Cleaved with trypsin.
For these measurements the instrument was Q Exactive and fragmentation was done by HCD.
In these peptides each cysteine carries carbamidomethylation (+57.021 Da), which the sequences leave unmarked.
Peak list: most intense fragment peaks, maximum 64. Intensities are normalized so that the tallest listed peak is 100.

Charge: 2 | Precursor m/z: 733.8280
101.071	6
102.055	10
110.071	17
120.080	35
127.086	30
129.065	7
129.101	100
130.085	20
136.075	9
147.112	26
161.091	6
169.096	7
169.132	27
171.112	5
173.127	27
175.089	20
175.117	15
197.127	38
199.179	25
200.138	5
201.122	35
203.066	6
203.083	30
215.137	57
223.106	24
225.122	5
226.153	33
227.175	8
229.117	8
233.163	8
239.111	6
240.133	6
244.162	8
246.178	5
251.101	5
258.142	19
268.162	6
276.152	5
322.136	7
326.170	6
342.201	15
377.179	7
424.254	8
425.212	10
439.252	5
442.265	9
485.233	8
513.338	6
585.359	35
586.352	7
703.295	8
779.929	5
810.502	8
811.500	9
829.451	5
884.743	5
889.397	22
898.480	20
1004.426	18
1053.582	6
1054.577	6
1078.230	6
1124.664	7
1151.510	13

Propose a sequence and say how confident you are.
AMIFDSVYDSYR - near certain

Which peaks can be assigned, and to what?
mz,ion
120.080,immonium F
136.075,immonium Y
175.089,a2
175.117,y1
203.083,b2
425.212,y3
703.295,y5
889.397,y7
1004.426,y8
1151.510,y9

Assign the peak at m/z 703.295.
The peak at m/z 703.295 is the ion y5, which here means the last 5 residues (YDSYR), charge 1+.